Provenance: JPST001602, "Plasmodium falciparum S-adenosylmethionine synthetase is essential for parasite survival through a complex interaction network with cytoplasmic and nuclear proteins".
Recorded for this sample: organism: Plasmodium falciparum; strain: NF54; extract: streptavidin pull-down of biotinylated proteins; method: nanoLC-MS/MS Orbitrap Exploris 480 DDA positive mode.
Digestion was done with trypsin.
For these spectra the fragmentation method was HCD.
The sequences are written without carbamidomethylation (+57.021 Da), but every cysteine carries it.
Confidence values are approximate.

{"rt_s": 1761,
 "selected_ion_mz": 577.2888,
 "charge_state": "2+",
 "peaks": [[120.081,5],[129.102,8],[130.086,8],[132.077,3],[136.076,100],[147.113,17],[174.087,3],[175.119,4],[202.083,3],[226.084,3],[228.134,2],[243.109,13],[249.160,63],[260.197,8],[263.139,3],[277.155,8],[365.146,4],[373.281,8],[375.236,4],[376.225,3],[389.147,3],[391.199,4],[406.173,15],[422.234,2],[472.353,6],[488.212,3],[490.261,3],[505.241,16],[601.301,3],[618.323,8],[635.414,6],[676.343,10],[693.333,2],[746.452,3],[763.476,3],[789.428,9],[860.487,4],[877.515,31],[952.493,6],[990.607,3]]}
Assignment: NSYLWDTVR 99%
Mods: none
Molecular formula: C52H76N14O16
Precursor error: +5.8 ppm
Cleavages seen: 6 of 8
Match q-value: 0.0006
Stretches of unproven order: N1-S2, T7-V8
Fragment ions: y1 +R (175.119), y3 +TV (375.236), y4 +D (490.261), y5 +W (676.343), y6 +L (789.428), y7 +Y (952.493), b2 +NS (202.083), b3 +Y (365.146), a2 (174.087), immonium Y (136.076)
Probably co-isolated: YINQYVIIK (2+), giving y1 (147.113), y2 (260.197), b2 (277.155), y3 (373.281), b3 (391.199), y4 (472.353), y5 (635.414), y6 (763.476), y7 (877.515), y8 (990.607)